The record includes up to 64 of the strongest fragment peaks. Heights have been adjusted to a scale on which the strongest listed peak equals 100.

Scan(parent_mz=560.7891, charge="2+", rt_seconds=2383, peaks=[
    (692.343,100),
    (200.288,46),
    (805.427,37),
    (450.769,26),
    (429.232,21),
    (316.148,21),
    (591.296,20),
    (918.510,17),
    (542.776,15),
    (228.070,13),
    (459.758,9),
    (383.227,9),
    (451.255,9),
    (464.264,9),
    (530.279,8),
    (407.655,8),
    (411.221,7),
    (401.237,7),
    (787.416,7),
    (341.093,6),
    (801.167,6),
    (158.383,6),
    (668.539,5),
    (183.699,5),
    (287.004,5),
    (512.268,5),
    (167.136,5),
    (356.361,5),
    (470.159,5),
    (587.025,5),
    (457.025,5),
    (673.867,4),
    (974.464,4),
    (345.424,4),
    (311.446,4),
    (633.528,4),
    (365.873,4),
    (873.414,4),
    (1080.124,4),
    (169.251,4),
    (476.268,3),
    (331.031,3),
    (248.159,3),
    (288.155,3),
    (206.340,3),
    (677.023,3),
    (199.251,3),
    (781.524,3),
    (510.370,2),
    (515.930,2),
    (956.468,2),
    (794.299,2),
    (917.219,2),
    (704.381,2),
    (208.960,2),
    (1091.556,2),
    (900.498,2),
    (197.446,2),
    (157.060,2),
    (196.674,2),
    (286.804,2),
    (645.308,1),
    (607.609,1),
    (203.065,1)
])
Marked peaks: 248.16 y2, 476.27 y4, 591.30 y5, 692.34 y6, 805.43 y7, 918.51 y8, 459.76 y8^2+, 203.07 b2, 316.15 b3, 429.23 b4, 530.28 b5, 645.31 b6, 873.41 b8, 974.46 b9, 787.42 y7-18, 900.50 y8-18, 411.22 b4-18, 512.27 b5-18, 288.16 a3, 401.24 a4
Assignment: SDLLTDDITK
Reliability: firm, 99%
Also possible: n/a
Modified residues: none
Chemical formula: C47H81N11O20
Theoretical neutral mass: 1119.5659 Da
Mass error: -2.0 ppm
Intensity explained: 52%
Bond coverage: 7 of 9
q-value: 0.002
Species: Bombyx mori
Observed mass: 1119.564 Da
Specificity: one end was not made by the enzyme

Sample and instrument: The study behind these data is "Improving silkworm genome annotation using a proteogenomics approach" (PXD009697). The sample comes from Bombyx mori. Enzymatic digestion was performed using trypsin. Instrument used: LTQ Orbitrap.